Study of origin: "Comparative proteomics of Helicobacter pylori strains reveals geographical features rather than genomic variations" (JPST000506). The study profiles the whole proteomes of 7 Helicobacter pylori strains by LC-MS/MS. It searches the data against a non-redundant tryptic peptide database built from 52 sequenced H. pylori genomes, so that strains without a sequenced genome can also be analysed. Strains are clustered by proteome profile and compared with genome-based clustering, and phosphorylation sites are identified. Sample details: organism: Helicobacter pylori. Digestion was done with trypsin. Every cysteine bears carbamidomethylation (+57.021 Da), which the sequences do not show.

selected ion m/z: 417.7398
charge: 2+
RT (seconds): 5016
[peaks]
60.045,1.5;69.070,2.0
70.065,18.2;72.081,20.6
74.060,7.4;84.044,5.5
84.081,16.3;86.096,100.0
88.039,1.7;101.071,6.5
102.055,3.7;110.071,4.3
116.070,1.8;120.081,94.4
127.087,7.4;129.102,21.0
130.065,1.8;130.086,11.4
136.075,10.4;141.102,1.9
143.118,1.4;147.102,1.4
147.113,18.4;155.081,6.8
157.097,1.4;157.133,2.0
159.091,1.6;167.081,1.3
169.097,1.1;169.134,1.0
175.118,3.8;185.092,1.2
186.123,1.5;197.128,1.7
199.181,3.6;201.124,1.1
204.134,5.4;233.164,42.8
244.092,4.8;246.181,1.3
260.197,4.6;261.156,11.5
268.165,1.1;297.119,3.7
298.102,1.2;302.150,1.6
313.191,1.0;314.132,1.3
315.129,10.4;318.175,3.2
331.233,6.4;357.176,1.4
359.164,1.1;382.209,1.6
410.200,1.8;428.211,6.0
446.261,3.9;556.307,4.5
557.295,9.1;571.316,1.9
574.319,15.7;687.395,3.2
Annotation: 147.113 -> y1 +K, 260.197 -> y2 +L, 331.233 -> y3 +A, 446.261 -> y4 +D, 574.319 -> y5 +Q, 687.395 -> y6 +I, 261.156 -> b2 +FI, 129.102 -> y1-H2O, 130.086 -> y1-NH3, 556.307 -> y5-H2O, 557.295 -> y5-NH3, 233.164 -> a2, 244.092 -> internal QD, 315.129 -> internal QDA, 357.176 -> internal IQD, 428.211 -> internal IQDA, 84.044 -> imm Q-NH3, 84.081 -> imm K-NH3, 86.096 -> imm L/I, 88.039 -> imm D, 101.071 -> imm Q, 120.081 -> imm F
Best candidate: FIQDALK [0.99]
Elemental formula: C39H63N9O11
Calculated monoisotopic mass: 833.4647 Da
Intensity explained: 74%
Cleavages seen: 6 of 6
Observed mass: 833.465 Da
Order taken from the database: none